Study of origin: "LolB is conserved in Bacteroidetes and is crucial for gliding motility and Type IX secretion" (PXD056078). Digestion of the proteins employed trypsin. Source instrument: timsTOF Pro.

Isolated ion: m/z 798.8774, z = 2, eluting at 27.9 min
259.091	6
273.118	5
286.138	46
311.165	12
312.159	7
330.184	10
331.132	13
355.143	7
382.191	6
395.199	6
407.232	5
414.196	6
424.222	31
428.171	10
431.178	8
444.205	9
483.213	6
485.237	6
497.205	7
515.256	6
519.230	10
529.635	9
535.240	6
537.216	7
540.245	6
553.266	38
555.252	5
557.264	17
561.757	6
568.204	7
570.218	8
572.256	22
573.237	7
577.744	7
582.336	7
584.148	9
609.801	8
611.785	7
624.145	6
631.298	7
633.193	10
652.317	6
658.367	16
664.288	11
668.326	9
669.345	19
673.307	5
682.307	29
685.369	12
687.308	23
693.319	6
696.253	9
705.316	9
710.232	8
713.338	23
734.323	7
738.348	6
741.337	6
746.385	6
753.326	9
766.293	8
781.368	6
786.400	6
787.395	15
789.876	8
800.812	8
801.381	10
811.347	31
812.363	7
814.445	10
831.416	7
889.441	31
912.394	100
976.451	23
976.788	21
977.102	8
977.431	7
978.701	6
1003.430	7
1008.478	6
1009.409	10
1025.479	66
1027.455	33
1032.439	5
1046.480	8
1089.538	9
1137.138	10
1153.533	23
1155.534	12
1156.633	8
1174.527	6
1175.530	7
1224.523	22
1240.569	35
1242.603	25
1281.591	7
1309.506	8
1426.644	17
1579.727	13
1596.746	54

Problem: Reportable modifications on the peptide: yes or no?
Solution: No modifications to list.

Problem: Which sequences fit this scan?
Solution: GIDASQLTEEEYNK
Assignment confidence: 0.99

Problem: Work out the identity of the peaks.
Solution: 286.138 -> b3; 424.222 -> y3; 444.205 -> b5; 553.266 -> y4; 555.252 -> b6-NH3; 611.785 -> y10-H2O++; 664.288 -> y5-H2O; 668.326 -> b7-NH3; 682.307 -> y5; 705.316 -> y12-NH3++; 786.400 -> b8; 789.876 -> p-H2O++; 811.347 -> y6; 912.394 -> y7; 1025.479 -> y8; 1027.455 -> b10-NH3; 1153.533 -> y9; 1155.534 -> b11-H2O; 1240.569 -> y10; 1426.644 -> y12; 1596.746 -> p

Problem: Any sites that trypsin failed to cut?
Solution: The peptide contains none.